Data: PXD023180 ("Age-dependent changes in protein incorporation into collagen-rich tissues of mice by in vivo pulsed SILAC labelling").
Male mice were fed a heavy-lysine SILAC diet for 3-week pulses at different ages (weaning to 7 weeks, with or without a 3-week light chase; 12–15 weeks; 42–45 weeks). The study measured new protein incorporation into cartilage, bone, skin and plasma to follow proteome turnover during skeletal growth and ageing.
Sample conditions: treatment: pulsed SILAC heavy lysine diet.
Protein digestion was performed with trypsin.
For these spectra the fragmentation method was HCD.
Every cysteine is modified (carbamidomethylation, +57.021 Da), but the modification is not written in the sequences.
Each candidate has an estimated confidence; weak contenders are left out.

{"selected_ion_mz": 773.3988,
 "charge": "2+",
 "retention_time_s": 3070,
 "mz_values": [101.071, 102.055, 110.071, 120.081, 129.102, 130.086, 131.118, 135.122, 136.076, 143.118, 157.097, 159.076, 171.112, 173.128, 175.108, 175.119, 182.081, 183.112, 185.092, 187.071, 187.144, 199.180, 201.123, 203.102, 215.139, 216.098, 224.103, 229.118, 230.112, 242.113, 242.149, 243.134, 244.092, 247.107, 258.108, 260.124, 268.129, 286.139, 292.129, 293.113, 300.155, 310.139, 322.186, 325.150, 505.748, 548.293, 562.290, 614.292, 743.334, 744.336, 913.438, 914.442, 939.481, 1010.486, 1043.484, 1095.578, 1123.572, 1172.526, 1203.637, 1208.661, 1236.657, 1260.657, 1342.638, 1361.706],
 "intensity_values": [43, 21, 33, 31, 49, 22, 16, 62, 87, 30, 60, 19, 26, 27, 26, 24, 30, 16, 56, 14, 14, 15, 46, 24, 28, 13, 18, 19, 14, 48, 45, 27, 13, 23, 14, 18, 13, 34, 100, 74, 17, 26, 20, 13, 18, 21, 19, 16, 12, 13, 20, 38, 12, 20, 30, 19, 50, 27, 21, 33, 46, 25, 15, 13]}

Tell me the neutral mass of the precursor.
M = (m/z − 1.00728) × 2 = 1544.783 Da.

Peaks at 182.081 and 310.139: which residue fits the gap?
Gap: 128.058 | Match: glutamine (Q) | Residue mass: 128.059

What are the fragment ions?
* 101.071 = imm Q
* 136.076 = imm Y
* 157.097 = a2
* 182.081 = y1
* 185.092 = b2
* 268.129 = b3-H2O
* 286.139 = b3
* 292.129 = y2-H2O
* 293.113 = y2-NH3
* 300.155 = int DAL
* 310.139 = y2
* 325.150 = b4-H2O
* 505.748 = b10++
* 562.290 = b11++
* 1010.486 = b10
* 1095.578 = a11
* 1123.572 = b11
* 1203.637 = y10
* 1208.661 = a12
* 1236.657 = b12
* 1260.657 = y11
* 1361.706 = y12

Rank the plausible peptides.
SPTGPLDRDALLQY (confident)

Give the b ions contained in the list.
b2, b3, b10, b11 and b12.